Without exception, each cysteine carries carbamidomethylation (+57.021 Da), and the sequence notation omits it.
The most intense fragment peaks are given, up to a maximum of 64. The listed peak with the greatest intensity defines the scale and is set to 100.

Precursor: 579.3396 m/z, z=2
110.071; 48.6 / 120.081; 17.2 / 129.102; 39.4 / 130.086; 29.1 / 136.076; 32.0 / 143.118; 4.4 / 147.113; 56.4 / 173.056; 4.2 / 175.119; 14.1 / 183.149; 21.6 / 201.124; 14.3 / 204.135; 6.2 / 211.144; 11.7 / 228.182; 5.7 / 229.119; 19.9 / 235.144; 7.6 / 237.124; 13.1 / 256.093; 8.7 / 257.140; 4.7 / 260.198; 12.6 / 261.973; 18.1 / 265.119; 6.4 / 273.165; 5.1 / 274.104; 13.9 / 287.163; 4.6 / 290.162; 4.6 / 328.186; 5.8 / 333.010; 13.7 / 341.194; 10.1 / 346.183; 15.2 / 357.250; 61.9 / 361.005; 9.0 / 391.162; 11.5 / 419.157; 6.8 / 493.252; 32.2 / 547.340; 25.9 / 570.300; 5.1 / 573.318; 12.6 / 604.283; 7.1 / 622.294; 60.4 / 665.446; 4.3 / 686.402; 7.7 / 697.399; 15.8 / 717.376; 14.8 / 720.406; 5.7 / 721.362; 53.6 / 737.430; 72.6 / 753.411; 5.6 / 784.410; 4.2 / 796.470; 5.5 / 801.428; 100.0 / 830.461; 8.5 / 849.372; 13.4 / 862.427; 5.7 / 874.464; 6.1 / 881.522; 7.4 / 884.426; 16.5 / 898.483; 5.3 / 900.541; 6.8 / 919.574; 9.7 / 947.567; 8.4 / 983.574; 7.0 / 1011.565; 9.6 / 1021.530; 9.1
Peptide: RVM[Oxidation]AVLDPIK, almost certain
Modified residues: oxidation on M3; Chemical formula: C51H92N14O14S; Calculated monoisotopic mass: 1156.6638 Da; Intensity explained: 42%; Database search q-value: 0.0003; Protein: Glutamine--tRNA ligase (glnS, A0A857DLR3); Position in protein: 348-357; Residues whose order the peaks leave open: R1-V5
Fragment annotation:
110.071; 48.6 <unassigned> / 120.081; 17.2 <unassigned> / 129.102; 39.4 <y1-H2O> / 130.086; 29.1 <y1-NH3> / 136.076; 32.0 <unassigned> / 143.118; 4.4 <unassigned> / 147.113; 56.4 <y1> / 173.056; 4.2 <unassigned> / 175.119; 14.1 <unassigned> / 183.149; 21.6 <unassigned> / 201.124; 14.3 <unassigned> / 204.135; 6.2 <unassigned> / 211.144; 11.7 <unassigned> / 228.182; 5.7 <a2> / 229.119; 19.9 <unassigned> / 235.144; 7.6 <unassigned> / 237.124; 13.1 <unassigned> / 256.093; 8.7 <unassigned> / 257.140; 4.7 <unassigned> / 260.198; 12.6 <y2> / 261.973; 18.1 <unassigned> / 265.119; 6.4 <unassigned> / 273.165; 5.1 <unassigned> / 274.104; 13.9 <unassigned> / 287.163; 4.6 <b5++> / 290.162; 4.6 <unassigned> / 328.186; 5.8 <VLD internal> / 333.010; 13.7 <unassigned> / 341.194; 10.1 <unassigned> / 346.183; 15.2 <unassigned> / 357.250; 61.9 <y3> / 361.005; 9.0 <unassigned> / 391.162; 11.5 <unassigned> / 419.157; 6.8 <unassigned> / 493.252; 32.2 <unassigned> / 547.340; 25.9 <precursor-CH4SO++> / 570.300; 5.1 <unassigned> / 573.318; 12.6 <b5> / 604.283; 7.1 <unassigned> / 622.294; 60.4 <unassigned> / 665.446; 4.3 <unassigned> / 686.402; 7.7 <b6> / 697.399; 15.8 <unassigned> / 717.376; 14.8 <unassigned> / 720.406; 5.7 <unassigned> / 721.362; 53.6 <unassigned> / 737.430; 72.6 <b7-CH4SO> / 753.411; 5.6 <unassigned> / 784.410; 4.2 <b7-NH3> / 796.470; 5.5 <unassigned> / 801.428; 100.0 <b7> / 830.461; 8.5 <unassigned> / 849.372; 13.4 <unassigned> / 862.427; 5.7 <unassigned> / 874.464; 6.1 <unassigned> / 881.522; 7.4 <unassigned> / 884.426; 16.5 <unassigned> / 898.483; 5.3 <b8> / 900.541; 6.8 <unassigned> / 919.574; 9.7 <unassigned> / 947.567; 8.4 <b9-CH4SO> / 983.574; 7.0 <a9> / 1011.565; 9.6 <b9> / 1021.530; 9.1 <unassigned>
Probably co-isolated: GDTYVEFGGGR (2+, m/z 579.27): b2 (173.056), y1 (175.119), b3 (274.104), y4 (346.183), y5 (493.252), y6 (622.294), y7 (721.362), y8 (884.426)

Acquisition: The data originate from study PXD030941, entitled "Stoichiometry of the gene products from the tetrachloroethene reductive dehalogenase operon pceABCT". The sample derives from Dehalobacter restrictus. Digestion was done with trypsin. The mass spectrometer used was Orbitrap Exploris 480, with HCD as the fragmentation method.